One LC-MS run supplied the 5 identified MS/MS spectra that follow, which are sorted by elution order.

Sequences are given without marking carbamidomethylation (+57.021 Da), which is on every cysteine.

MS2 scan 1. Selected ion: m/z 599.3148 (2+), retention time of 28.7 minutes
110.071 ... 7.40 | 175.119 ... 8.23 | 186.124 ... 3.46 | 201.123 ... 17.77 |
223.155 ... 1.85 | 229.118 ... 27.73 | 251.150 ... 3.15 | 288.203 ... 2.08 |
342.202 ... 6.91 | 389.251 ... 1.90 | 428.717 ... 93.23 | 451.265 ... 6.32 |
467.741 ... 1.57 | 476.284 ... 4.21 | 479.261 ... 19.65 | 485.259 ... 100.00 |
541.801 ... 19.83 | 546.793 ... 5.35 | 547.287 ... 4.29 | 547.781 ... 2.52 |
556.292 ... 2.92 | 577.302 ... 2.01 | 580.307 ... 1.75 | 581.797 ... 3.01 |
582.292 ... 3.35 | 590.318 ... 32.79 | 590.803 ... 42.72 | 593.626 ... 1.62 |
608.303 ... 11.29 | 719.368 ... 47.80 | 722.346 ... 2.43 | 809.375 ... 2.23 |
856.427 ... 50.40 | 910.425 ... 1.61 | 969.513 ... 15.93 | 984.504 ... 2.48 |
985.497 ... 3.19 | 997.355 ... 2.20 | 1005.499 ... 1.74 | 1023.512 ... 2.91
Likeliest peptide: DILHENSTLR - confident, 99%
Molecular formula: C50H84N16O18; Mass error: +0.1 ppm; Bonds covered: 9 of 9
Annotated peaks:
175.119	y1 +R
288.203	y2 +L
389.251	y3 +T
476.284	y4 +S
719.368	y6 +EN
856.427	y7 +H
428.717	y7(2+)
969.513	y8 +L
485.259	y8(2+)
541.801	y9(2+) +I
229.118	b2 +DI
342.202	b3 +L
479.261	b4 +H
608.303	b5 +E
722.346	b6 +N
809.375	b7 +S
910.425	b8 +T
1023.512	b9 +L
1005.499	b9-H2O
201.123	a2
451.265	a4
580.307	a5
590.803	parent-NH3(2+)
223.155	LH-CO internal
251.150	LH internal
110.071	immonium H

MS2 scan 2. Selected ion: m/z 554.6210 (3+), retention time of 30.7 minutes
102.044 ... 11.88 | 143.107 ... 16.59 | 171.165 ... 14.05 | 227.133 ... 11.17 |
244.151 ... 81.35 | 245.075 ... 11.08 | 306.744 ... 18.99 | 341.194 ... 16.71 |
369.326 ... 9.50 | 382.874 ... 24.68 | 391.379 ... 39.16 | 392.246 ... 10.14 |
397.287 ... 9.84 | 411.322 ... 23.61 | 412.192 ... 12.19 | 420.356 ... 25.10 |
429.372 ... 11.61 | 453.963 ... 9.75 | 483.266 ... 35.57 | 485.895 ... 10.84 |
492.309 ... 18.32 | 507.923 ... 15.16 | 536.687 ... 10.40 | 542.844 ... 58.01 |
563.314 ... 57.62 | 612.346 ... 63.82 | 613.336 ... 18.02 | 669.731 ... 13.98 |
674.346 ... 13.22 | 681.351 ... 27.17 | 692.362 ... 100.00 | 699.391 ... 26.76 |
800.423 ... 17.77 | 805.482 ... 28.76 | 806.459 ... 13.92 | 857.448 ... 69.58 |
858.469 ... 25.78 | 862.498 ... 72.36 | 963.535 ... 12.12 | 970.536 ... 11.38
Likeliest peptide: SRPAAESTGLEATFPK - probable, 90%
Molecular formula: C72H116N20O25; Mass error: -0.5 ppm; Bonds covered: 4 of 15
Annotated peaks:
563.314	y5
692.362	y6 +E
341.194	b3 +SRP
483.266	b5 +AA
674.346	y6-H2O

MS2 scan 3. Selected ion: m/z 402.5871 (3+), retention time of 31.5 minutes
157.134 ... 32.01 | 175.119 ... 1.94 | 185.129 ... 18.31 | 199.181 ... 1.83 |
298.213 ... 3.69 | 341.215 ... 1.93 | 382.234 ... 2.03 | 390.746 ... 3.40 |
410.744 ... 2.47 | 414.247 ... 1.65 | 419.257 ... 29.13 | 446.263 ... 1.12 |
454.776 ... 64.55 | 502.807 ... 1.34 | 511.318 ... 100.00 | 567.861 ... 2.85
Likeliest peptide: ALLAGPLRPAAR - confident, 99%
Molecular formula: C54H96N18O13; Mass error: -0.8 ppm; Bonds covered: 7 of 11
Annotated peaks:
175.119	y1 +R
414.247	y4 +PAA
390.746	y7(2+) +PLR
419.257	y8(2+) +G
454.776	y9(2+) +A
511.318	y10(2+) +L
341.215	y10(3+)
567.861	y11(2+) +L
185.129	b2 +AL
298.213	b3 +L
382.234	y7-NH3(2+)
410.744	y8-NH3(2+)
446.263	y9-NH3(2+)
502.807	y10-NH3(2+)
157.134	a2

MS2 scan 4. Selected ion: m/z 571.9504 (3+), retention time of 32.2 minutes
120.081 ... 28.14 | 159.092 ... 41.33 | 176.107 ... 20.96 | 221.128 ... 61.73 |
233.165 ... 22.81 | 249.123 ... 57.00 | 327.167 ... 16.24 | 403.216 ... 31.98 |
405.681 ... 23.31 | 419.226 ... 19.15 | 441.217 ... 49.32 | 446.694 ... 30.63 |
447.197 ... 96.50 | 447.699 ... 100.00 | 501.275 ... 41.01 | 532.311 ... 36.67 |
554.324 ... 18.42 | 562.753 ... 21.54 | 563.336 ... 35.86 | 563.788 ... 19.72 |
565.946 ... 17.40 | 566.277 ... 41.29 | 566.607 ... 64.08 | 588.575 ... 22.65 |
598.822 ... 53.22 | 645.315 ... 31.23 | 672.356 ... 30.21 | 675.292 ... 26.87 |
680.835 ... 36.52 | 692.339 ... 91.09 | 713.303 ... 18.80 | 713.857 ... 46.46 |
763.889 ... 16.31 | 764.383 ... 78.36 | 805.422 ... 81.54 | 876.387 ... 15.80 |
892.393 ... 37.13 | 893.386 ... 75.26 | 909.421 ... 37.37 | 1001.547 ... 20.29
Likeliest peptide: WTGGHSSPVLCLNASK - confident, 99%
Molecular formula: C74H116N22O23S; Mass error: -0.6 ppm; Bonds covered: 8 of 15
Annotated peaks:
419.226	y4
532.311	y5 +L
692.339	y6 +C
805.422	y7 +L
403.216	y7(2+)
1001.547	y9 +PV
501.275	y9(2+)
713.857	y14(2+)
764.383	y15(2+) +T
713.303	b7
405.681	b8(2+) +P
909.421	b9 +V
565.946	parent-H2O(3+)
566.277	parent-NH3(3+)
159.092	immonium W
566.607	parent-NH3(3+)+i

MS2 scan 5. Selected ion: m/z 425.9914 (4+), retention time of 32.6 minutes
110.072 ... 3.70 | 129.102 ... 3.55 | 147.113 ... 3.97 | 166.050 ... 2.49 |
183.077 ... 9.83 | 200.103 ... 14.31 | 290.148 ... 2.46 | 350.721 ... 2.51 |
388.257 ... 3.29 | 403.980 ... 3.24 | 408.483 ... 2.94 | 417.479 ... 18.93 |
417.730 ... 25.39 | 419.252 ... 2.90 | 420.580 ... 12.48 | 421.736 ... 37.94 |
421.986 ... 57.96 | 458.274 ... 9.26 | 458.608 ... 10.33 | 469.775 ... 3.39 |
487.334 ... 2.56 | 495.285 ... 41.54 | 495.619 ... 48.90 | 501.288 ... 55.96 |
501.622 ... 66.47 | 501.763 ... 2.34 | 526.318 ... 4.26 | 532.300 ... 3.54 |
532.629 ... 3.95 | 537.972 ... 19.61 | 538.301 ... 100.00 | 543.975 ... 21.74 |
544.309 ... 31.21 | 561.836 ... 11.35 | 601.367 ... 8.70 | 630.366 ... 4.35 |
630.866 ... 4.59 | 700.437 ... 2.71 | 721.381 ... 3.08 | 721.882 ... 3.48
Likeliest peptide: AQELHALTHVNVAGLK - confident, 99%
Molecular formula: C75H125N23O22; Mass error: -0.3 ppm; Bonds covered: 13 of 15
Annotated peaks:
147.113	y1 +K
388.257	y4 +AGL
601.367	y6 +NV
700.437	y7 +V
350.721	y7(2+)
419.252	y8(2+) +H
469.775	y9(2+) +T
526.318	y10(2+) +L
561.836	y11(2+) +A
630.366	y12(2+) +H
420.580	y12(3+)
458.274	y13(3+) +L
501.288	y14(3+) +E
543.975	y15(3+) +Q
200.103	b2 +AQ
290.148	b5(2+) +ELH
721.381	b14(2+)
129.102	y1-H2O
183.077	b2-NH3
421.736	parent-NH3(4+)
110.072	immonium H
421.986	parent-NH3(4+)+i
458.608	y13(3+)+i
501.622	y14(3+)+i
544.309	y15(3+)+i
630.866	y12(2+)+i
721.882	b14(2+)+i

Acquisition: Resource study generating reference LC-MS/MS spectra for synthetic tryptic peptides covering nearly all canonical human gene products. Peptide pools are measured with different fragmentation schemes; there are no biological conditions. Sample conditions: run type: standard. Precursors were fragmented using HCD. Source: synthetic peptides.